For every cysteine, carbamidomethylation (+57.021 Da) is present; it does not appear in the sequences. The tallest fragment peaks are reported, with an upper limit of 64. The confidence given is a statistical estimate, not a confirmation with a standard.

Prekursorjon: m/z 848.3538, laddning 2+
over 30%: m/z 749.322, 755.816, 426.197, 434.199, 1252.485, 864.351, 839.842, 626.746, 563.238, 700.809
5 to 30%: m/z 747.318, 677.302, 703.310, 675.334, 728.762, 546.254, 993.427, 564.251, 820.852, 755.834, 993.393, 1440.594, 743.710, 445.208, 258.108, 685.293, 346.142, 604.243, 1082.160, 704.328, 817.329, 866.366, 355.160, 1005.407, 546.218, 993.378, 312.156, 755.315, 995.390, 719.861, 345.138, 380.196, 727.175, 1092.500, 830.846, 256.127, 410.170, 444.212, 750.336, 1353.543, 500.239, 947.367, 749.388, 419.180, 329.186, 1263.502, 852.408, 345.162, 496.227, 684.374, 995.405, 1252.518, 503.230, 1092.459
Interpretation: GEASVCVEDWESGDR (secure)
Modified residues: only the fixed ones | Monoisotopic mass: 1694.6842 Da | Intensity explained: 41% | Bonds covered: 10 of 14 | Residues whose order the peaks leave open: G1-E2, S12-R15
Ion assignments: 749.322 -> y6 | 426.197 -> b5-H2O | 434.199 -> y4 | 1252.485 -> y10 | 864.351 -> y7 | 839.842 -> parent-NH3^2 | 626.746 -> y10^2 | 563.238 -> y5 | 703.310 -> b7 | 993.393 -> y8 | 258.108 -> b3 | 685.293 -> b7-H2O | 604.243 -> b6 | 546.218 -> y5-NH3 | 755.315 -> y13^2 | 345.138 -> b4 | 444.212 -> b5 | 947.367 -> b9 | 1092.459 -> y9

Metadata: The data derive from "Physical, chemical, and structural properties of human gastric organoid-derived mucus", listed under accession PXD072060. Organisms in this study: Homo sapiens and Sus scrofa domesticus. Proteolysis was carried out with trypsin. MS/MS acquired on Bruker Daltonics timsTOF series.